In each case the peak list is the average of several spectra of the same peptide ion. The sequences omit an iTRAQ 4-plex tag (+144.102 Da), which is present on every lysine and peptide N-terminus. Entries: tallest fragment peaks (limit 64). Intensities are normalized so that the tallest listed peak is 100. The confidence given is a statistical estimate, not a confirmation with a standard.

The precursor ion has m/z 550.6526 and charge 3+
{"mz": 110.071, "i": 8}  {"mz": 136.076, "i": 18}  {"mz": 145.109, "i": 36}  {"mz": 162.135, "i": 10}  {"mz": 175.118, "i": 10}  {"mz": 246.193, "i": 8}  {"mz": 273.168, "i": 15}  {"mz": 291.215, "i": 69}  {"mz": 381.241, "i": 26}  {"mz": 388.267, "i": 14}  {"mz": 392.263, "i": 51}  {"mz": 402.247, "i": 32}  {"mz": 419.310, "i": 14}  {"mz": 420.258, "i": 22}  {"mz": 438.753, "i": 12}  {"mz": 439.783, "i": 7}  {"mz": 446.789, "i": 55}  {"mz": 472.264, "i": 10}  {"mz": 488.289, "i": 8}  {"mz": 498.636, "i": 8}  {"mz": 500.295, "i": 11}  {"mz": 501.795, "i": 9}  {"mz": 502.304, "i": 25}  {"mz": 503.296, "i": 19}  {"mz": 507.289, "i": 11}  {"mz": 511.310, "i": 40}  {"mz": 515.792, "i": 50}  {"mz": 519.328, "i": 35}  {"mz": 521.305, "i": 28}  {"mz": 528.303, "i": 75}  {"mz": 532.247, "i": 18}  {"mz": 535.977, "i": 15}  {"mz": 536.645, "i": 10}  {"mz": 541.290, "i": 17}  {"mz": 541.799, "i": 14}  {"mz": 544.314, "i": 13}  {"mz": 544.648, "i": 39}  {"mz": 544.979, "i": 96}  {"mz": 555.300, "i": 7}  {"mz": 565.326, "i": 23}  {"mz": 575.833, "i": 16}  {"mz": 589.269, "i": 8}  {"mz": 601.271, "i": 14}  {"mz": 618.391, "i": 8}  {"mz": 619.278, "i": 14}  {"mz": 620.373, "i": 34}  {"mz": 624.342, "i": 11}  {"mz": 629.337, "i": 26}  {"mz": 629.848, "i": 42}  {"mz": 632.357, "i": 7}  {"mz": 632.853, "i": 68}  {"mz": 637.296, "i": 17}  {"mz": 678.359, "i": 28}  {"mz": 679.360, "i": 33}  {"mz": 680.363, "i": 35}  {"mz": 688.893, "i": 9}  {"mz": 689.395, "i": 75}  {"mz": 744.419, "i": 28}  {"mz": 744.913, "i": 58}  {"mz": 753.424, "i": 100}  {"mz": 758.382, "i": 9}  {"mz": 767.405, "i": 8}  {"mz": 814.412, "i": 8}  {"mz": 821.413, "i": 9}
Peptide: QINEEKVETK
Est. probability: 0.99
Formula: C63[13C]9H124N17[15N]3O23
Theoretical neutral mass: 1648.9361 Da
Share of listed intensity explained: 53%
Bond coverage: 9 of 9
Residues the ladder does not order: none
Interpreted peaks:
* 291.22 = y1
* 392.26 = y2
* 521.31 = y3
* 620.37 = y4
* 446.79 = y5 2+
* 511.31 = y6 2+
* 575.83 = y7 2+
* 632.85 = y8 2+
* 689.40 = y9 2+
* 273.17 = b1
* 500.30 = b3
* 629.34 = b4
* 758.38 = b5
* 515.79 = b6 2+
* 565.33 = b7 2+
* 629.85 = b8 2+
* 503.30 = y3-H2O
* 502.30 = y6-H2O 2+
* 624.34 = y8-NH3 2+
* 544.65 = precursor-H2O 3+
* 544.98 = precursor-NH3 3+
* 402.25 = int EK
* 145.11 = tag ion

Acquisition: The specimen is from Plasmodium falciparum. Spectra were acquired by HCD fragmentation.